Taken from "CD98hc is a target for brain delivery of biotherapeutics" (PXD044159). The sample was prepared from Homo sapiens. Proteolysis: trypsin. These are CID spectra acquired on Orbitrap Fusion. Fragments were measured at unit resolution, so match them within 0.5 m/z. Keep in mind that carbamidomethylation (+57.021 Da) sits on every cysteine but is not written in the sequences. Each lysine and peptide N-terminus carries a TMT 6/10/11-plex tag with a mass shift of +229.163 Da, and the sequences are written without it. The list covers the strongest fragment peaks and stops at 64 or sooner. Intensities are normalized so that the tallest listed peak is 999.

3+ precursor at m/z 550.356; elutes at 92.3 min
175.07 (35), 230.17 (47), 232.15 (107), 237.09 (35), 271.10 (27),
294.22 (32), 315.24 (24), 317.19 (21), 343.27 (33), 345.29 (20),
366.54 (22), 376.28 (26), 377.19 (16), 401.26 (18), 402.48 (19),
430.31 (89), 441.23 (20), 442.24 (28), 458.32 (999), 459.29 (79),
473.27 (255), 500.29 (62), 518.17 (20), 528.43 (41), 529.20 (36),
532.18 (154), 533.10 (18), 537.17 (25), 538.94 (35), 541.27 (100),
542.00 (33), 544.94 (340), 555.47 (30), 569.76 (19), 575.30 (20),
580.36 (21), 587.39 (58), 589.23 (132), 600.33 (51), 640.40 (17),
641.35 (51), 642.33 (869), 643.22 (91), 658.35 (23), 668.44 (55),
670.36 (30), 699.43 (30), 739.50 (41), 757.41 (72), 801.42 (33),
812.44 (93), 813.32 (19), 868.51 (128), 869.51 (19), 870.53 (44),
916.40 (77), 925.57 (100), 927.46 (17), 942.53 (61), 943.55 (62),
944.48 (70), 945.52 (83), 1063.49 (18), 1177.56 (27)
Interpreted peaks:
m/z 376.28: y1 +K
m/z 473.27: y2 +P
m/z 237.09: y2++
m/z 587.39: b1 +K
m/z 801.42: b3 +LT
m/z 916.40: b4 +D
m/z 458.32: b4++
m/z 589.23: b6++ +FL
m/z 532.18: y7++ or b5++
Likeliest peptide: KLTDFLPK, 85%
Molecular formula: C70[13C]12H136N13[15N]3O18; Calculated monoisotopic mass: 1648.0532 Da; Intensity explained: 34%; Bond coverage: 5 of 7; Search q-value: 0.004; From protein: Ubiquitin carboxyl-terminal hydrolase 25 (USP25, Q9UHP3); Residues: 1004-1011; Cleavage: one end was not made by the enzyme; Order not shown by the fragments: L2-T3, F5-L6